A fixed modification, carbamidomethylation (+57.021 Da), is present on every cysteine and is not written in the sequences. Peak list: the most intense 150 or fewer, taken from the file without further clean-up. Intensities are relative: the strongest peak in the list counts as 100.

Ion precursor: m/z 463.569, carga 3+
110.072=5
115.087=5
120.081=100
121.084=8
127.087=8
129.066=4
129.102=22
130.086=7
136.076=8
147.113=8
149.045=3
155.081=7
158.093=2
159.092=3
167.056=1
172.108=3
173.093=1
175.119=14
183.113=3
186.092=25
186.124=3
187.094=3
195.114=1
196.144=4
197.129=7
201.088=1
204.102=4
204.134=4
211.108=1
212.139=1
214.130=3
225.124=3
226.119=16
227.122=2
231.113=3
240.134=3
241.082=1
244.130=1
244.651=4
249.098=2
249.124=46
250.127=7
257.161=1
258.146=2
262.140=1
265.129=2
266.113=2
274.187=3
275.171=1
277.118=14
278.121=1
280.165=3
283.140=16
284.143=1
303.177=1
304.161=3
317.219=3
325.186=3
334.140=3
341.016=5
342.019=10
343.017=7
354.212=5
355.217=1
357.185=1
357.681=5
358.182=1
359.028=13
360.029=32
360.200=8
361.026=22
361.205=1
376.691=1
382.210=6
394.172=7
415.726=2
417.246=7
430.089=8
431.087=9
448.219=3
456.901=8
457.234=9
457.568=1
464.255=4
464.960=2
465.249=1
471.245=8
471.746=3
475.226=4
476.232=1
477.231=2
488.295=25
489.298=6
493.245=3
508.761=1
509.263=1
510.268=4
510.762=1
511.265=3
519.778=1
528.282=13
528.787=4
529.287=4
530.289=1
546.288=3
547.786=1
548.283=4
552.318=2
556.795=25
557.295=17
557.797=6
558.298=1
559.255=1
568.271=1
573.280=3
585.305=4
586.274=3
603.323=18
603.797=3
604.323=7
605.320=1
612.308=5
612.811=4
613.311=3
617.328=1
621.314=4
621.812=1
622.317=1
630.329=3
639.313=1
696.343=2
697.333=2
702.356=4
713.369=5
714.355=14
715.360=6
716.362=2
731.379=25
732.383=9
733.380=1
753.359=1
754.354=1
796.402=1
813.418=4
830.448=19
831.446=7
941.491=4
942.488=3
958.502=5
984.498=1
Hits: {"FEGPQVQ(+0.98)DGRVVG": "90%"}
Chemical formula: C60H93N17O21
Matched intensity: 46%
Protein's organism: Homo sapiens
Precursor neutral mass: 1387.685 Da
Order not fixed by the main ion series: Q7-G13
Peak labels: immonium F 120.081 | immonium F 13C 121.084 | a2 249.124 | a2 13C 250.127 | b2 277.118 | b2 13C 278.121 | int. GPQ 283.140 | int. GPQ 13C 284.143 | b3 334.140 | y7-18^2 357.185 | y7-17^2 357.681 | y7-17^2 13C 358.182 | int. GPQV 382.210 | y8^2 415.726 | y9-17^2 471.245 | y9-17^2 13C 471.746 | y10-17^2 519.778 | y10^2 528.282 | y10^2 13C 528.787 | y10^2 13C2 529.287 | y11-18^2 547.786 | y11-17^2 548.283 | y11^2 556.795 | y11^2 13C 557.295 | y11^2 13C2 557.797 | y11^2 13C3 558.298 | b5 559.255 | y6-17 585.305 | y12-18^2 612.308 | y12-18^2 13C 612.811 | y12-18^2 13C2 613.311 | y12^2 621.314 | y12^2 13C 621.812 | y12^2 13C2 622.317 | y7-18 713.369 | y7-17 714.355 | y7-17 13C 715.360 | y7-17 13C2 716.362 | y7 731.379 | y7 13C 732.383 | y7 13C2 733.380 | y8-17 813.418 | y8 830.448 | y8 13C 831.446 | y9-17 941.491 | y9-17 13C 942.488 | y9 958.502

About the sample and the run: organism=Homo sapiens. For these spectra the fragmentation method was HCD.